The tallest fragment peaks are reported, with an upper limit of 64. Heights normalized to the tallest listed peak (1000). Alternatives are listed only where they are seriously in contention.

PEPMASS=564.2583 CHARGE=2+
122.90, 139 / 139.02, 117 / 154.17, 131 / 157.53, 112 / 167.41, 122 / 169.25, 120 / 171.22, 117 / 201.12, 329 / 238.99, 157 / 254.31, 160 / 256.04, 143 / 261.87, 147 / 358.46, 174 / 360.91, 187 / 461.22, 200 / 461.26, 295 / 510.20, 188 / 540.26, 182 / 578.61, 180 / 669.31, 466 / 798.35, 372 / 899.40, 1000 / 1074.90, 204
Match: EVTEEEYTK
Confidence: 0.99
Modified residues: none; Monoisotopic mass: 1126.5030 Da; Error: -0.8 ppm; Matched intensity: 45%; Backbone bonds with an ion: 4 of 8; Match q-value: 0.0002; Precursor neutral mass: 1126.502 Da; Stretches of unproven order: E1-V2, E6-K9
Matched peaks:
201.12 a2
540.26 y4
669.31 y5
798.35 y6
899.40 y7

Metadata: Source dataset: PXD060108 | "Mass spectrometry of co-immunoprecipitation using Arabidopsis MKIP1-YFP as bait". Derived from Arabidopsis thaliana. Recorded for this sample: strain: Col-0; extract: anti-YFP co-immunoprecipitate. The proteins were cleaved with trypsin. Instrument for these spectra: Q Exactive. Charge deconvolution was applied to those fragments whose charge was readable.